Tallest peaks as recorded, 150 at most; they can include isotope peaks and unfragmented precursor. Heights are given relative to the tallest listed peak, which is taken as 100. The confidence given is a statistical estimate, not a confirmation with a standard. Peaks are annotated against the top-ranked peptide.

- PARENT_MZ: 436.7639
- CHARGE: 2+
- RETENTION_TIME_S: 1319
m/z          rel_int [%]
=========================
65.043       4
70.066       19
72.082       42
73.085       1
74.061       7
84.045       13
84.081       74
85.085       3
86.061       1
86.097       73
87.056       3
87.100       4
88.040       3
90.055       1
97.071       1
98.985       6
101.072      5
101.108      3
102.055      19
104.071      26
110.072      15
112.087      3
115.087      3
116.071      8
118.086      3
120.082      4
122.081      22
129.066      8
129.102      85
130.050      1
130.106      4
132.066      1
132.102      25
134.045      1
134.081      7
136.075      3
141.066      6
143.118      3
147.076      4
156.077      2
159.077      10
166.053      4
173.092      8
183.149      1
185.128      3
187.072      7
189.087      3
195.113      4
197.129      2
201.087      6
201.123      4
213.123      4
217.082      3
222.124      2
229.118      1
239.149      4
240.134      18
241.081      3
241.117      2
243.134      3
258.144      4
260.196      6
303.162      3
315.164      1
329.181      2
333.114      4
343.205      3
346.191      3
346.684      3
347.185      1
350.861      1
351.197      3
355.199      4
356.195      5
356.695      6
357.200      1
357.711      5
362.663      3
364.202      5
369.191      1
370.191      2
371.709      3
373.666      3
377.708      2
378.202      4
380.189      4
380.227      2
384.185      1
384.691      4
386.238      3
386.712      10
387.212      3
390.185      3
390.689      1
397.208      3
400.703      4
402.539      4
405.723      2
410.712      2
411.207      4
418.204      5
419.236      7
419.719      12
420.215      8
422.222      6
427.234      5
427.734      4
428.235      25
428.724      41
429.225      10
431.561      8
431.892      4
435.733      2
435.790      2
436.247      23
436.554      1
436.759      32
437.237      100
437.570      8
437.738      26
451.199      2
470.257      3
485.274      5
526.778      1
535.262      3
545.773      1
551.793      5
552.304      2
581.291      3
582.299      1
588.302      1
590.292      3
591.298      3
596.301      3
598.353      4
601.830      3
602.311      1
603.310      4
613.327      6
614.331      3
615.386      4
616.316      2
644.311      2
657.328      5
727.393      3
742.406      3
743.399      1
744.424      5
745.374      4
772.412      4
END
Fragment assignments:
132.102,y1 +L
260.196,y2 +K
615.386,y5 +LNQ
744.424,y6 +E
258.144,b2 +KE
485.274,b4 +LN
613.327,b5 +Q
598.353,y5-NH3
727.393,y6-NH3
364.202,y6-NH3(2+)
240.134,b2-H2O
241.117,b2-NH3
596.301,b5-NH3
101.108,a1
84.045,imm E-H2O
84.081,imm K-NH3
86.097,imm L/I
87.056,imm N
101.072,imm Q
102.055,imm E
85.085,imm K-NH3 13C
87.100,imm L/I 13C
614.331,b5 13C
Match: KELNQKL - tentative; else KENLQKL - speculative
More than one sequence is compatible with the scan.
Observed mass: 871.513 Da

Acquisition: Organism: Homo sapiens. Sample details: strain: HMy2.C1R transfected with HLA-B*40:02; material: B lymphoblastoid cells; extract: HLA class I-bound peptides (W6/32 immunoaffinity, acid elution). Enzyme field: none; sample not digested. Instrument = Q Exactive; fragmentation = HCD.